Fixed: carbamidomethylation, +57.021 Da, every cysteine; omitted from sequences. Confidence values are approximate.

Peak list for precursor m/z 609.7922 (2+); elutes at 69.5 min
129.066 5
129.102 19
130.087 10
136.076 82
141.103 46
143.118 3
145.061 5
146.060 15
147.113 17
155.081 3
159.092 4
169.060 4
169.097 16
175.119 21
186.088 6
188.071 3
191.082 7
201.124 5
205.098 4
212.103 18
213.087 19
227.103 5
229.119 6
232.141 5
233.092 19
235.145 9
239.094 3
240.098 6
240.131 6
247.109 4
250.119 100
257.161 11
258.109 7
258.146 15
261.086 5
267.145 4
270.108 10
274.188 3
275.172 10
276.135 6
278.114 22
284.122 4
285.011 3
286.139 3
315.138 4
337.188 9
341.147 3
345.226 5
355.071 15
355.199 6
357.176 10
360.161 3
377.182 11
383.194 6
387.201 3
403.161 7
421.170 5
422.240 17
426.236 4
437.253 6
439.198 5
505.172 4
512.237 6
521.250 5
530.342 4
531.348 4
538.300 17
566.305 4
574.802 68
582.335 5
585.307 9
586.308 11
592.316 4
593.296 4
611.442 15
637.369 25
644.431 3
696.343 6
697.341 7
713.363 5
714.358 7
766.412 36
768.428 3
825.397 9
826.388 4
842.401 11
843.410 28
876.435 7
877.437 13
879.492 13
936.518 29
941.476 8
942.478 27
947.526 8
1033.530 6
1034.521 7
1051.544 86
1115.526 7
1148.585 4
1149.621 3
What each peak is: a2 250.119 | immonium Y 136.076 | b2 278.114 | y1-H2O 129.102 | y1 147.113 | y3 422.240 | y2-NH3 258.146 | y2-H2O 257.161 | b3 377.182 | y6 842.401 | y2 275.172 | internal VEQ 357.176 | y1-NH3 130.087 | y4 585.307 | y7 941.476 | internal EQY-H2O 403.161 | b2-NH3 261.086 | internal EQY 421.170 | y5 713.363 | internal QYF 439.198
Suggested sequence: NYVEQYFQK (0.99)
PTMs: none | Elemental formula: C57H79N13O17 | Calculated monoisotopic mass: 1217.5717 Da | Intensity explained: 31% | Protein: Ubiquitin carboxyl-terminal hydrolase (A0A8R2AHL9) | Order not fixed by the main ion series: N1-Y2

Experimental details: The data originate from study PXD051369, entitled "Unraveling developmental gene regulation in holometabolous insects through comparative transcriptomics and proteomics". The sample was prepared from Bombyx mori. Protease: trypsin. The mass spectrometer used was Orbitrap Exploris 480, with HCD as the fragmentation method.